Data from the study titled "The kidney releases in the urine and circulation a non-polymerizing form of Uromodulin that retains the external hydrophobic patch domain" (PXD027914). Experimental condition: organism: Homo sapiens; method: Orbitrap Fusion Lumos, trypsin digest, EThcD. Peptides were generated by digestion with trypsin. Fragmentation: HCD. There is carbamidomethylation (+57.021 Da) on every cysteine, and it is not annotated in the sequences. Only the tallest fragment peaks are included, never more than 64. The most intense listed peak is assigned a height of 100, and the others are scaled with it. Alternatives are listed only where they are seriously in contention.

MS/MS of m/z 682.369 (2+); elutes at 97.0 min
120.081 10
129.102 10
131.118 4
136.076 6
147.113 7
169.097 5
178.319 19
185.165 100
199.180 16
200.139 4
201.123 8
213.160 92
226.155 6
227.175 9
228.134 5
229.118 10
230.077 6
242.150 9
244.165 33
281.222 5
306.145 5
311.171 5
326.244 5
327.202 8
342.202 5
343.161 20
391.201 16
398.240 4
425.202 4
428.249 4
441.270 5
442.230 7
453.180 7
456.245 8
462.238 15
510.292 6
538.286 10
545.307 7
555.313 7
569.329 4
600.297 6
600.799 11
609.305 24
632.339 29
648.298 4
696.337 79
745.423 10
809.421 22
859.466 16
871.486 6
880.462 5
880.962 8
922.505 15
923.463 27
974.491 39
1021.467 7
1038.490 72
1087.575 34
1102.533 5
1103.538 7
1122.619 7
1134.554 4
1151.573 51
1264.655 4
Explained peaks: 147.113: y1, 244.165: y2, 391.201: y3, 462.238: y4, 609.305: y5, 696.337: y6, 809.421: y7, 923.463: y8, 1038.490: y9, 1151.573: y10, 1264.655: y11, 213.160: b2, 326.244: b3, 441.270: b4, 555.313: b5, 129.102: y1-H2O, 226.155: y2-H2O, 327.202: y3-CH4SO, 398.240: y4-CH4SO, 545.307: y5-CH4SO, 632.339: y6-CH4SO, 745.423: y7-CH4SO, 859.466: y8-CH4SO, 974.491: y9-CH4SO, 1021.467: y9-NH3, 1087.575: y10-CH4SO, 1134.554: y10-NH3, 538.286: b5-NH3, 1103.538: b10-NH3, 185.165: a2, 199.180: int(LI-CO), 200.139: int(NL-CO), 201.123: int(LS), 227.175: int(LI), 228.134: int(NL), 229.118: int(ID), 230.077: int(DN), 306.145: int(SFA), 342.202: int(LID), 343.161: int(IDN), 453.180: int(SFAM(ox)), 456.245: int(LIDN), 120.081: Imm-F
What it could be:
1. VLIDNLSFAM(ox)PK - probable
PTMs: oxidation on M10 | Chemical formula: C62H102N14O18S | Matched intensity: 86% | Neutral mass: 1362.723 Da